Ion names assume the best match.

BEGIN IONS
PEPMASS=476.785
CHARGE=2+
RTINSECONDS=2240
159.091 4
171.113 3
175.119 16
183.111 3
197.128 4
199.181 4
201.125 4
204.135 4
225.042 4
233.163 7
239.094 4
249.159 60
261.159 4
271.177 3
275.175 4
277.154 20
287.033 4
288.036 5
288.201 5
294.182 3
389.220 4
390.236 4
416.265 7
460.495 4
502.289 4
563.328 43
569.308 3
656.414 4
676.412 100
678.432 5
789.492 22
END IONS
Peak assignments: y(1) +R at 175.12, y(2) +L at 288.20, y(3) +Q at 416.27, y(4) +F at 563.33, y(5) +L at 676.41, y(6) +L at 789.49, b(2) +YL at 277.15, b(3) +L at 390.24, y(2)-17 at 271.18, a(2) at 249.16, internal-LF-28 at 233.16, internal-LF at 261.16, internal-LFQ at 389.22
What it could be: {"YLLFQLR": "confident, 99%"}
Modified residues: none | Elemental formula: C47H73N11O10 | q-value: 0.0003 | Order not shown by the fragments: none

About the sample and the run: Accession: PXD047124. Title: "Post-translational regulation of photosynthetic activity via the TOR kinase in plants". Taxonomy: Nicotiana benthamiana. The study asks how TOR kinase regulates the chloroplast ppGpp synthase RSH3. Proteomic runs in Nicotiana benthamiana leaves test proximity labelling of proteins by TurboID-LST8 against a TurboID-YFP control (with or without co-expressed RSH3-GFP, 30 min or 2 h biotin). They also map phosphosites on immunoprecipitated RSH3 N-terminal region-GFP after TOR inhibition with AZD-8055 or a mock control. Sample conditions: material: leaf; treatment: biotin labelling; time: 2 h; extract: streptavidin enrichment of biotinylated proteins. Proteins were cut into peptides with trypsin. Acquisition details: instrument Q Exactive, fragmentation HCD.